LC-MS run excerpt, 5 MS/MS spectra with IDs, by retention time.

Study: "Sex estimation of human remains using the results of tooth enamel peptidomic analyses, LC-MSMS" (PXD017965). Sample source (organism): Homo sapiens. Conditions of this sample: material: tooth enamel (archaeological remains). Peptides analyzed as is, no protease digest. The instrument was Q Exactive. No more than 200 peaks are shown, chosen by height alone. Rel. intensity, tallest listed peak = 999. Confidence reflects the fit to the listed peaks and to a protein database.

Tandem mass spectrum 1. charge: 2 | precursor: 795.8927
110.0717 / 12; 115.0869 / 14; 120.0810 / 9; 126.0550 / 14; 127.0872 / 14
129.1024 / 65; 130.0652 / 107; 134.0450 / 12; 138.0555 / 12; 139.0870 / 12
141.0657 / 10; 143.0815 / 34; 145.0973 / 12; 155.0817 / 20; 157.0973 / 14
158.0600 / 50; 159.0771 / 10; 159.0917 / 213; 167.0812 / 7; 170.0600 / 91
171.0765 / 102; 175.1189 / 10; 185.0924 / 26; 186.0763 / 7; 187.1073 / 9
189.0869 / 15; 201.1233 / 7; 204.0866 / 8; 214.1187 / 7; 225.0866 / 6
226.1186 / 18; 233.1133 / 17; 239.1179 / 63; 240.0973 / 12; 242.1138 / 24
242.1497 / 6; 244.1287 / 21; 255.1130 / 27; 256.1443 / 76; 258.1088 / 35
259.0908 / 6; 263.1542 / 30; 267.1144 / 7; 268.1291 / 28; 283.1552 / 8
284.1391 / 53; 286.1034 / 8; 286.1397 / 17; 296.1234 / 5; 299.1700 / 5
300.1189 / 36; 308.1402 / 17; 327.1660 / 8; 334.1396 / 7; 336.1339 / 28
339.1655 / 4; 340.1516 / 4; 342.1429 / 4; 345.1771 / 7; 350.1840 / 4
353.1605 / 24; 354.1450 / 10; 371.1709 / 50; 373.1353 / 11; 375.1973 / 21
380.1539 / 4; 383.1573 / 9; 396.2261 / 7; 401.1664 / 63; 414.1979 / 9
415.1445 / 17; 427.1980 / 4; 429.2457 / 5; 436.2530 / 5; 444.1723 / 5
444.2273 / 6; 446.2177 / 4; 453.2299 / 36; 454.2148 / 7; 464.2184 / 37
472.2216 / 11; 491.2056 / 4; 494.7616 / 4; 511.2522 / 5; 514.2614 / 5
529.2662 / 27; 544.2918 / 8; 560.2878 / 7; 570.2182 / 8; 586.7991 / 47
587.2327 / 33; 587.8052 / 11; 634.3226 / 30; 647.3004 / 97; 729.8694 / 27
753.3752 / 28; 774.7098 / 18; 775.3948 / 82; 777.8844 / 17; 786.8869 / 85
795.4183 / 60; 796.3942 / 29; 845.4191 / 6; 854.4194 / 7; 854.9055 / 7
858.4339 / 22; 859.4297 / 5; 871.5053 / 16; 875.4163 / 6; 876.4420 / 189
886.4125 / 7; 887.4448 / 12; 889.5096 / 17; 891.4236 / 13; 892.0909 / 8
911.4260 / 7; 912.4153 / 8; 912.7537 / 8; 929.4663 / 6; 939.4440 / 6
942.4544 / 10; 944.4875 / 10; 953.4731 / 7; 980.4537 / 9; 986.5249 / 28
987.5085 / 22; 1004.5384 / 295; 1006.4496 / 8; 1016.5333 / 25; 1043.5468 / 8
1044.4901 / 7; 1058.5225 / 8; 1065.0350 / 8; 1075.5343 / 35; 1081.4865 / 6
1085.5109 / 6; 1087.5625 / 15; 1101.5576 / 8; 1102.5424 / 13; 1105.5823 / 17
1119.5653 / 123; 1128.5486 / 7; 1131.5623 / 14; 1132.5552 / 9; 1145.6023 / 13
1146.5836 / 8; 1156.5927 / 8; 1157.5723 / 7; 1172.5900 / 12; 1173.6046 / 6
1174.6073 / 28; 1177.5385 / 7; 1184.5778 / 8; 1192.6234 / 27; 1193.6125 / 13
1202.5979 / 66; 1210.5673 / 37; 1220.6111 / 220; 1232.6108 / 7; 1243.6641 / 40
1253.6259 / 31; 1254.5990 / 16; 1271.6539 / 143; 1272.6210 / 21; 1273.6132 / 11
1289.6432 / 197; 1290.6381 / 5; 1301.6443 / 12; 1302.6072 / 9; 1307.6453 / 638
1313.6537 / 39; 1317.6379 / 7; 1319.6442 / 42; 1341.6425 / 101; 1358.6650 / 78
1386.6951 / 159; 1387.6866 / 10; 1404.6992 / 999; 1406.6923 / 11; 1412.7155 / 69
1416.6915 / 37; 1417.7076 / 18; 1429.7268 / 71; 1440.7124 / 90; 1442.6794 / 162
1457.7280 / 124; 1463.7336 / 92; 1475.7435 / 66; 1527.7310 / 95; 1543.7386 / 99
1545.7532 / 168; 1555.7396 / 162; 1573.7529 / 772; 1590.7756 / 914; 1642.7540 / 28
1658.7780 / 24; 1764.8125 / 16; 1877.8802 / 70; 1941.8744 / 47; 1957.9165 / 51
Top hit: WPSTDKTKREEVD
Conf.: 0.99
Not ruled out: none
Backbone bonds with an ion: 10 of 12 | Species: Homo sapiens
Assigned peaks: y1 134.05, y2 233.11, y5 647.30, y6 775.39, y7 876.44, y8 1004.54, y9 1119.57, y9^2 560.29, y10 1220.61, y11 1307.65, y12 1404.70, b2 284.14, b3 371.17, b4 472.22, b8 944.49, b11 1358.67, b12 1457.73, y7-18 858.43, y8-18 986.52, y8-17 987.51, y9-18 1101.56, y9-17 1102.54, y10-18 1202.60, y11-18 1289.64, y12-18 1386.70, b3-18 353.16, b11-17 1341.64, b12-17 1440.71, a2 256.14, a4 444.23, precursor-18^2 786.89, precursor 1590.78, int PS-28 157.10, int PS-18 167.08, int ST-18 171.08, int PS 185.09, int ST 189.09, int DK 244.13, int EE 259.09, int PST-18 268.13, int PST 286.14, int TDK-18 327.17, int TDK 345.18, int PSTD 401.17, int REEV 514.26, immonium W 159.09, y7-18 isotope 859.43, y11-18 isotope 1290.64, y12-18 isotope 1387.69

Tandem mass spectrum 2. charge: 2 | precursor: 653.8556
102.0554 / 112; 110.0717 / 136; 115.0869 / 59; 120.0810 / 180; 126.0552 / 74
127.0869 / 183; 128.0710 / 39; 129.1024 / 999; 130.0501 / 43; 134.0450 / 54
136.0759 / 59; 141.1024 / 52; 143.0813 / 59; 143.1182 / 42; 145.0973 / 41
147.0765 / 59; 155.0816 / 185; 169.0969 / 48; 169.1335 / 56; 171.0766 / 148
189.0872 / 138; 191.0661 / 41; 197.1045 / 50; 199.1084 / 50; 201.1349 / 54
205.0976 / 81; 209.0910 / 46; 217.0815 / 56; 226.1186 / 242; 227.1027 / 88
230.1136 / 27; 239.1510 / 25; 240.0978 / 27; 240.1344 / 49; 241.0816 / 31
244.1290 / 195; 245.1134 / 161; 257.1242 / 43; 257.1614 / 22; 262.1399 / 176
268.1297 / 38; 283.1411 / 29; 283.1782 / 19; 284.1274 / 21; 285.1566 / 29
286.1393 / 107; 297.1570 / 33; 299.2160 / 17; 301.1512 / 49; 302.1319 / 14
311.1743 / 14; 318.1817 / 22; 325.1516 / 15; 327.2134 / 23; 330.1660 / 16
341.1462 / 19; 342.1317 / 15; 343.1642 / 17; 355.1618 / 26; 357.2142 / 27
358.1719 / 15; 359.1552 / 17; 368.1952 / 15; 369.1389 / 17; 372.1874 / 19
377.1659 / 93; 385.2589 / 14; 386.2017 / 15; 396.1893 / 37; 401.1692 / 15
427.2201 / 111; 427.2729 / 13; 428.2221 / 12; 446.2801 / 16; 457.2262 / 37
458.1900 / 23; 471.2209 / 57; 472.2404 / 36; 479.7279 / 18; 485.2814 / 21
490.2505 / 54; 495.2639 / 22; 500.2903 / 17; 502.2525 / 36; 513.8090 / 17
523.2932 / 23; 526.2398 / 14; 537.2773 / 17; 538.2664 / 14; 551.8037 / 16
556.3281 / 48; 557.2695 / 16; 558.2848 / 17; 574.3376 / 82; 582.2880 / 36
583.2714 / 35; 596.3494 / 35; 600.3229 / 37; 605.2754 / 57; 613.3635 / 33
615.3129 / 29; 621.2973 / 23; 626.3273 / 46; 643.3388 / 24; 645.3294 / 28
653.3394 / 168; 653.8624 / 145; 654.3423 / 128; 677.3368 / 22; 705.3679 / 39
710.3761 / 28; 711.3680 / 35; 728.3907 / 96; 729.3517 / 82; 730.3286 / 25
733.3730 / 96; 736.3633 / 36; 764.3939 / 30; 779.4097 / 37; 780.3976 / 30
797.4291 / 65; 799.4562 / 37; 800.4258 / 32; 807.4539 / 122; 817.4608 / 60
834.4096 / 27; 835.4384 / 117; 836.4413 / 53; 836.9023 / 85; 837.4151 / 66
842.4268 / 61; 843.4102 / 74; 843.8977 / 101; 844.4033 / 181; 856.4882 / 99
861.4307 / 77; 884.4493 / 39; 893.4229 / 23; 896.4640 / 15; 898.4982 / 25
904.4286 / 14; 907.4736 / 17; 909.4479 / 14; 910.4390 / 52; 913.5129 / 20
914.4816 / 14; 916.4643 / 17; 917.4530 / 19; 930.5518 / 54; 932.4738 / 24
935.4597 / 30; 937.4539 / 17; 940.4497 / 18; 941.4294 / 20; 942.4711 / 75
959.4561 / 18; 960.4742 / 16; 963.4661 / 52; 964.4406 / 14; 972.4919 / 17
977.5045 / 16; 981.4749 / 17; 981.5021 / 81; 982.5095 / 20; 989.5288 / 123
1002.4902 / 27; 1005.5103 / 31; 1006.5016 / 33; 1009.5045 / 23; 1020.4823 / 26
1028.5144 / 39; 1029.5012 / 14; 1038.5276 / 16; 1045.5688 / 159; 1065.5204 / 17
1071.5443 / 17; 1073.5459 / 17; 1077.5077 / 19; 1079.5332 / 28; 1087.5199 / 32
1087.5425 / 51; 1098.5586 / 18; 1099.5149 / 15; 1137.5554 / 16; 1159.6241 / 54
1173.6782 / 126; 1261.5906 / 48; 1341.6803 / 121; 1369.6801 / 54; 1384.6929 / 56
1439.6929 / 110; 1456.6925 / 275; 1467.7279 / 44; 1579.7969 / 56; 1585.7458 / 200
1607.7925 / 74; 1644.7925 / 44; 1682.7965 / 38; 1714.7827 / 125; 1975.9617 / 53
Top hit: FGIKQKDIDKD
Conf.: 0.99
Not ruled out: none
Backbone bonds with an ion: 10 of 10 | Species: Homo sapiens
Assigned peaks: y1 134.05, y2 262.14, y3 377.17, y4 490.25, y5 605.28, y6 733.37, y7 861.43, y8 989.53, y8^2 495.26, y9^2 551.80, y10 1159.62, b2 205.10, b3 318.18, b4 446.28, b5 574.34, b7 817.46, b8 930.55, b9 1045.57, b9^2 523.29, y2-18 244.13, y2-17 245.11, y3-18 359.16, y4-18 472.24, y7-17 844.40, y8-17 972.49, b5-18 556.33, b7-18 799.46, b7-17 800.43, b8-17 913.51, int KDI 357.21, int QKD 372.19, int KQK 385.26, immonium F 120.08

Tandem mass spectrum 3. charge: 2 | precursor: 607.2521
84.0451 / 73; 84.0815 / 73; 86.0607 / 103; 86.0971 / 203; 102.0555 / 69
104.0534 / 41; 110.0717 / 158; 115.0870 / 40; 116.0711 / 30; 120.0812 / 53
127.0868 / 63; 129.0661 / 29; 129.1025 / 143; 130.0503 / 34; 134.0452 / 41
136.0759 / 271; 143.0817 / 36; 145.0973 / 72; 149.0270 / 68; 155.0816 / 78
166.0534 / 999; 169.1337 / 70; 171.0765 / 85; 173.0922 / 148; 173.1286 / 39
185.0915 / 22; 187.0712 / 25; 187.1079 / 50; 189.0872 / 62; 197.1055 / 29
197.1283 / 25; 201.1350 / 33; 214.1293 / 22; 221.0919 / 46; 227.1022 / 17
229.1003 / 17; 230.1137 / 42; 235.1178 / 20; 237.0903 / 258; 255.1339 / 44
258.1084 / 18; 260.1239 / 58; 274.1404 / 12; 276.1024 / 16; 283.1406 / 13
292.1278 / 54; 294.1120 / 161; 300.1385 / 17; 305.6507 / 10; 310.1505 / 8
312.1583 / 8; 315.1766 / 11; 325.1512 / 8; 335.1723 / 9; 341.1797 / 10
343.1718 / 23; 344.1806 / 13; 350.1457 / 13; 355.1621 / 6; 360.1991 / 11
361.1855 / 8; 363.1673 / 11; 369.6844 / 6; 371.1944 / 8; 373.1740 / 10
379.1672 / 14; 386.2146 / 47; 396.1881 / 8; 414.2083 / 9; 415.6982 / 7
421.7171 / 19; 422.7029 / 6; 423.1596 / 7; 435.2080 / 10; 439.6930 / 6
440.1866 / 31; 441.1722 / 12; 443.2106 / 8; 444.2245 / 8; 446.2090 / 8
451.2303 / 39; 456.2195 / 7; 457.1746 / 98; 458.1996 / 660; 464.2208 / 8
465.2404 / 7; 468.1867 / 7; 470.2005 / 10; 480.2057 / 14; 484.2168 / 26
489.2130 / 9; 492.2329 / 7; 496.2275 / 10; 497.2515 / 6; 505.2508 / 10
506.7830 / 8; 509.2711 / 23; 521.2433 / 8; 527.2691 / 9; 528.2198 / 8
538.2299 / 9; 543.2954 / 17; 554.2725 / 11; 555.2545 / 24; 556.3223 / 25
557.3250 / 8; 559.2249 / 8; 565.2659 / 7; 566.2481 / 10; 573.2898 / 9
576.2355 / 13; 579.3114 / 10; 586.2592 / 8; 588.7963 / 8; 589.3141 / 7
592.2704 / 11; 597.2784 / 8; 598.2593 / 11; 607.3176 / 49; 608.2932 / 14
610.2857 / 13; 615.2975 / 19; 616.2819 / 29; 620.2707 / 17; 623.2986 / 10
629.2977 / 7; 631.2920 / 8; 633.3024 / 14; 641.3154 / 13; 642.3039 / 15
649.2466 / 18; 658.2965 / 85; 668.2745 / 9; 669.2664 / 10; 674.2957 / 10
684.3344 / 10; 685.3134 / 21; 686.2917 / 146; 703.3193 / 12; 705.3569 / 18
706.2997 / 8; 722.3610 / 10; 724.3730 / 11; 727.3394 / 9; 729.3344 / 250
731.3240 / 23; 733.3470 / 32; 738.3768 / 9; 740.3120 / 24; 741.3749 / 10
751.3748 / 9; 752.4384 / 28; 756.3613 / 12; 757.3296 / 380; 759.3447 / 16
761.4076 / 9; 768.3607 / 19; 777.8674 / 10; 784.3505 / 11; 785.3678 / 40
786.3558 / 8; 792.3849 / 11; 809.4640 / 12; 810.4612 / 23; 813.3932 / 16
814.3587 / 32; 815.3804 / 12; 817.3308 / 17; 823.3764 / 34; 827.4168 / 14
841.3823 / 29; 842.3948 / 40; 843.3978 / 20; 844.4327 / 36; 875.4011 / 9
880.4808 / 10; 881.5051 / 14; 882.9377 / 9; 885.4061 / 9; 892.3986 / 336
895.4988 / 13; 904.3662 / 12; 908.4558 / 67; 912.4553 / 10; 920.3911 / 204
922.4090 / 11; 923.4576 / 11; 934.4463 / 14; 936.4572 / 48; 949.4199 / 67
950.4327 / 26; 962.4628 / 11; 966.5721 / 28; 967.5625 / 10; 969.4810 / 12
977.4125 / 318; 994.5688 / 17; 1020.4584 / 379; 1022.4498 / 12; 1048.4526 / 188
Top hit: GREDPMAYGAM[+15.9949]
Conf.: 0.99
Not ruled out: none
Backbone bonds with an ion: 9 of 10 | Species: Homo sapiens
Assigned peaks: y1 166.05, y2 237.09, y3 294.11, y4 457.17, b2 214.13, b3 343.17, b4 458.20, b5 555.25, b6 686.29, b7 757.33, b7^2 379.17, b8 920.39, b9 977.41, b9^2 489.21, b10 1048.45, y2-64 173.09, y3-64 230.11, y3-18 276.10, b2-17 197.11, b4-18 440.19, b4-17 441.17, b5-17 538.23, b6-17 669.27, b9-18^2 480.21, a3 315.18, a6 658.30, a7 729.33, a8 892.40, a9 949.42, a10 1020.46, int GA 129.07, int YG 221.09, int PM 229.10, int AYG 292.13, int PMA 300.14, int AYGA 363.17, immonium E-18 84.05, immonium E 102.06, immonium M 104.05, immonium Y 136.08

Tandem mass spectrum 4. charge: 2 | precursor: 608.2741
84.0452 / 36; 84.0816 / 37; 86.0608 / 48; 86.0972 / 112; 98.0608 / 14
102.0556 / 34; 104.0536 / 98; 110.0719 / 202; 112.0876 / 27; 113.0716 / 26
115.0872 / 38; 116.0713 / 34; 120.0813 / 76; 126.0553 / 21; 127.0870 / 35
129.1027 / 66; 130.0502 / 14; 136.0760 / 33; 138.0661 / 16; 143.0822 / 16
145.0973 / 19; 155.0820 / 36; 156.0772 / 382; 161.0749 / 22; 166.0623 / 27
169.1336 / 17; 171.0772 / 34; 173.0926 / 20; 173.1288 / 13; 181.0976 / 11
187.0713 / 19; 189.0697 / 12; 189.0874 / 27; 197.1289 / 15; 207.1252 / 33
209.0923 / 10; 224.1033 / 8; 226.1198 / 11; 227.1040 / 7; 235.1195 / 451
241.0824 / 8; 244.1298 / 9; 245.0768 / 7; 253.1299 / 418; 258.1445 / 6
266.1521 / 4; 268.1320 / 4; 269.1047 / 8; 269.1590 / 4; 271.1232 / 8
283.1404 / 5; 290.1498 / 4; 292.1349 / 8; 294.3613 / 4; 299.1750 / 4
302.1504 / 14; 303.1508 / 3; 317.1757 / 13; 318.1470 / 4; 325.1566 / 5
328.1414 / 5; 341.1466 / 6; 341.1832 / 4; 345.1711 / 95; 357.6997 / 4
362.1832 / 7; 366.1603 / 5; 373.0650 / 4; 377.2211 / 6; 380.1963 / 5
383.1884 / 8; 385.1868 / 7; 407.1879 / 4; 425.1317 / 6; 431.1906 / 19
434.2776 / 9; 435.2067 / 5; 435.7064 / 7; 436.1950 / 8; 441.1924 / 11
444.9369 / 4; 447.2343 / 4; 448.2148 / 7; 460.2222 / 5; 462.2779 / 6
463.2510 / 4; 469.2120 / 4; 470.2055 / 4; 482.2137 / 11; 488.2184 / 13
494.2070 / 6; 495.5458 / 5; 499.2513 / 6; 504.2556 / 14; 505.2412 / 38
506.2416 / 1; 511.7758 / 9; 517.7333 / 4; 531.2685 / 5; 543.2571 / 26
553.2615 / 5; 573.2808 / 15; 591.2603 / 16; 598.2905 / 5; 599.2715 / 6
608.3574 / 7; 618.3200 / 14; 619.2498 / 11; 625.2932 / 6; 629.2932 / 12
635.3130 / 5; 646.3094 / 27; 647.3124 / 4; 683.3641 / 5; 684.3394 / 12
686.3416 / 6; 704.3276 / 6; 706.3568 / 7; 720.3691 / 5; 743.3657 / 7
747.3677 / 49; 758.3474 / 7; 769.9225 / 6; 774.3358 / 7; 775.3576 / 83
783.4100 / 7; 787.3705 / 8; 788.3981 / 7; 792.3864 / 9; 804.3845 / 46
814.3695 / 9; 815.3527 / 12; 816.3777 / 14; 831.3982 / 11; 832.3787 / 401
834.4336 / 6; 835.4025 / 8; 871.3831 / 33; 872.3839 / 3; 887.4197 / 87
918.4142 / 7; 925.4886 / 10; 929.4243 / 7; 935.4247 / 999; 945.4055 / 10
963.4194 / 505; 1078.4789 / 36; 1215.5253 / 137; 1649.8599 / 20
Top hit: GMRPGFEGMPH
Conf.: 0.99
Not ruled out: none
Backbone bonds with an ion: 7 of 10 | Species: Homo sapiens
Assigned peaks: y1 156.08, y2 253.13, y4 441.19, y8 871.38, y8^2 436.20, b2 189.07, b3 345.17, b6 646.31, b7 775.36, b8 832.38, b9 963.42, b9^2 482.21, y1-18 138.07, y2-18 235.12, y3-18 366.16, y9-18^2 505.24, b3-17 328.14, b6-17 629.29, b8-18 814.37, b8-17 815.35, b9-18 945.41, a2 161.07, a3 317.18, a6 618.32, a7 747.37, a8 804.38, a9 935.42, precursor-18^2 599.27, int PG-28 127.09, int PG 155.08, int EG 187.07, int PGF 302.15, int PGFE 431.19, int PGFEG 488.22, immonium E-18 84.05, immonium E 102.06, immonium M 104.05, immonium H 110.07, immonium R-17 112.09, immonium F 120.08, int PGF isotope 303.15, b6 isotope 647.31, y8 isotope 872.38

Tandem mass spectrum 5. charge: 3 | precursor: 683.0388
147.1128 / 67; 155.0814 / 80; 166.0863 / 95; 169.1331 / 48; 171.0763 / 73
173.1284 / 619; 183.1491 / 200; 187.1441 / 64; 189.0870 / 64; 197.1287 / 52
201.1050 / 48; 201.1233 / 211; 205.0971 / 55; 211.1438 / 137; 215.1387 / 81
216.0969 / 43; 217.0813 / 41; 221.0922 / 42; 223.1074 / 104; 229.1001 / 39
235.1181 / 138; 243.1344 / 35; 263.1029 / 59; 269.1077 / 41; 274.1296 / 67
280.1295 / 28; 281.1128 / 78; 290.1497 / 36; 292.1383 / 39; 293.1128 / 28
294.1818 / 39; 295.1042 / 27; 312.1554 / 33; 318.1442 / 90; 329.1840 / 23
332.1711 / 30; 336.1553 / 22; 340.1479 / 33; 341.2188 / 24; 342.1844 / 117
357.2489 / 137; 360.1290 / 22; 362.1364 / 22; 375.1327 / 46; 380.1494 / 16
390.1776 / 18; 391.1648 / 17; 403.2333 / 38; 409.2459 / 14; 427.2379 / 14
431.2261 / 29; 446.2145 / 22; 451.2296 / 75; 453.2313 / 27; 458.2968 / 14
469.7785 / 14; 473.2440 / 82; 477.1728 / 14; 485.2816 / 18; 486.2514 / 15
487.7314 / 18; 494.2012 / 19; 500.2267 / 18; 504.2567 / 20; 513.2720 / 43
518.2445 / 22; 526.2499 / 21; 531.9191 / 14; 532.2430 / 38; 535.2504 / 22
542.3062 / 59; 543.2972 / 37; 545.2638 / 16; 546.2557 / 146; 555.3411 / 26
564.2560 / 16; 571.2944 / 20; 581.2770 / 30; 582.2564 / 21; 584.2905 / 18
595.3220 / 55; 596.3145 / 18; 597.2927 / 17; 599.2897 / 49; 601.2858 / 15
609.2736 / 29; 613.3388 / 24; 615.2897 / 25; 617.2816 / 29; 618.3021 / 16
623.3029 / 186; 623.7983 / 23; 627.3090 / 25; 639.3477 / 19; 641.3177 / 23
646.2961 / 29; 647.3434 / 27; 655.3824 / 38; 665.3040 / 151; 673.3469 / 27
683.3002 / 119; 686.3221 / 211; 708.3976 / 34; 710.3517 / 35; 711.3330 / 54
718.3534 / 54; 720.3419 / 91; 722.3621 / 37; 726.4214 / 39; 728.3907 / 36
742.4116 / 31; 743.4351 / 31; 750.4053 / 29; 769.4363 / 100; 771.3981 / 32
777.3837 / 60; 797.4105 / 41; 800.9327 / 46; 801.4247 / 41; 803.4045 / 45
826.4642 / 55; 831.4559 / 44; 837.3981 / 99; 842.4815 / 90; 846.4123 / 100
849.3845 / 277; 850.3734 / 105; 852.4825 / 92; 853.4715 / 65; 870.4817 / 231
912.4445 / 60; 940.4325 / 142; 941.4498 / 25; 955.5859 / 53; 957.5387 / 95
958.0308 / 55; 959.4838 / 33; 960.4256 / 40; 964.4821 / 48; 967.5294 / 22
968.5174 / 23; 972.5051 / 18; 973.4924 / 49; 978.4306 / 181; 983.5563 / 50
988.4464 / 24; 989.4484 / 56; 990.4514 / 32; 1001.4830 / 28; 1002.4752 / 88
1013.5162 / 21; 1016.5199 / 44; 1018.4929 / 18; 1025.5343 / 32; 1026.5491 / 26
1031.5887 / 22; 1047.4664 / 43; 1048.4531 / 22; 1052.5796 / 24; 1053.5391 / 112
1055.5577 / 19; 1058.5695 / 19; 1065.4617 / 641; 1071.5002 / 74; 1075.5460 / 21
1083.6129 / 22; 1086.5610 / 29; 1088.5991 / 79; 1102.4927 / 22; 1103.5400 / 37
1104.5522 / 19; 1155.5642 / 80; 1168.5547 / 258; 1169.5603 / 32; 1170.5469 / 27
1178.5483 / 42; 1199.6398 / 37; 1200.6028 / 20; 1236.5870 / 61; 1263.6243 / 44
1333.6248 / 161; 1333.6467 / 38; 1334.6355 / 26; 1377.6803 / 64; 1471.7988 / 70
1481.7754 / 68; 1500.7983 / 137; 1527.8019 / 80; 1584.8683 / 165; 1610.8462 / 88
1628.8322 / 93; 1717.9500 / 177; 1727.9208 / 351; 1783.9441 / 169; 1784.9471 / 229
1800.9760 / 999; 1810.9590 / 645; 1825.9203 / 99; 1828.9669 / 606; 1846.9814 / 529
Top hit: SLETMRQLGSLQRLNTLS
Conf.: 0.98
Not ruled out: none
Backbone bonds with an ion: 11 of 17 | Species: Homo sapiens
Assigned peaks: y9 1031.59, y10 1088.60, y13^2 743.44, y15 1717.95, y16 1846.98, b2 201.12, b6 718.35, b7 846.41, b9 1016.52, b10 1103.54, b13 1500.80, b15 1727.92, b16 1828.97, b3-18 312.16, b16-18 1810.96, a2 173.13, a16 1800.98, int SLQ 329.18, int ETM 362.14, int SLQR 485.28, b10 isotope 1104.55